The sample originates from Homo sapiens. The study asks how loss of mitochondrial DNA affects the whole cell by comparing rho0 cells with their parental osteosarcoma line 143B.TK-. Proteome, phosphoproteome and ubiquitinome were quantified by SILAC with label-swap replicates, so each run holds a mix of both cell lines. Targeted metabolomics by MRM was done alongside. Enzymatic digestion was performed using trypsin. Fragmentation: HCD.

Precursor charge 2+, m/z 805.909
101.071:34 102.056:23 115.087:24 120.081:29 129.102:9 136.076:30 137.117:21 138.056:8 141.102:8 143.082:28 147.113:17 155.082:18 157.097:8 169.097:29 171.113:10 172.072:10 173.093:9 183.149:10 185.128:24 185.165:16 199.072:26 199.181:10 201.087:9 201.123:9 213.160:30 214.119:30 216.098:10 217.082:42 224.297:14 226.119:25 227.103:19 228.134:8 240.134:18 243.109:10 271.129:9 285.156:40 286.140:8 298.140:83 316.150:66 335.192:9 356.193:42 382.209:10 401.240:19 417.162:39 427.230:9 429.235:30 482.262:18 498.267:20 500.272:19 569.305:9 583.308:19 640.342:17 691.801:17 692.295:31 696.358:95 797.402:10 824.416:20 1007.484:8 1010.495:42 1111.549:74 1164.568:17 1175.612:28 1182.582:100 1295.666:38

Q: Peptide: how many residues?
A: Residues: 14.

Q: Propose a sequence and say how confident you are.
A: N(deam)TVLATWQPYTTSK (high)

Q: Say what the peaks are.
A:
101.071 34 imm Q
102.056 23 n/a
115.087 24 n/a
120.081 29 n/a
129.102 9 y1-H2O
136.076 30 imm Y
137.117 21 n/a
138.056 8 n/a
141.102 8 n/a
143.082 28 n/a
147.113 17 y1
155.082 18 int AT-H2O
157.097 8 n/a
169.097 29 n/a
171.113 10 n/a
172.072 10 n/a
173.093 9 int AT
183.149 10 n/a
185.128 24 int LA
185.165 16 int VL-CO
199.072 26 b2-H2O
199.181 10 n/a
201.087 9 n/a
201.123 9 int TV
213.160 30 int VL
214.119 30 n/a
216.098 10 n/a
217.082 42 b2
224.297 14 n/a
226.119 25 int QP
227.103 19 n/a
228.134 8 n/a
240.134 18 n/a
243.109 10 n/a
271.129 9 n/a
285.156 40 n/a
286.140 8 n/a
298.140 83 b3-H2O
316.150 66 b3
335.192 9 y3
356.193 42 n/a
382.209 10 n/a
401.240 19 a4
417.162 39 n/a
427.230 9 n/a
429.235 30 b4
482.262 18 b5-H2O
498.267 20 n/a
500.272 19 b5
569.305 9 n/a
583.308 19 b6-H2O
640.342 17 n/a
691.801 17 n/a
692.295 31 n/a
696.358 95 y6
797.402 10 precursor-NH3^2
824.416 20 y7
1007.484 8 n/a
1010.495 42 y8
1111.549 74 y9
1164.568 17 y10-H2O
1175.612 28 n/a
1182.582 100 y10
1295.666 38 y11

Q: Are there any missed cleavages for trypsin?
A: No missed cleavages.

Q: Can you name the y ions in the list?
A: y1, y3, y6, y7, y8, y9, y10 and y11.

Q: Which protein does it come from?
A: Eukaryotic translation initiation factor 2A (EIF2A, Q9BY44), residues 87 to 100.

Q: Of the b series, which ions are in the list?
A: b2, b3, b4 and b5.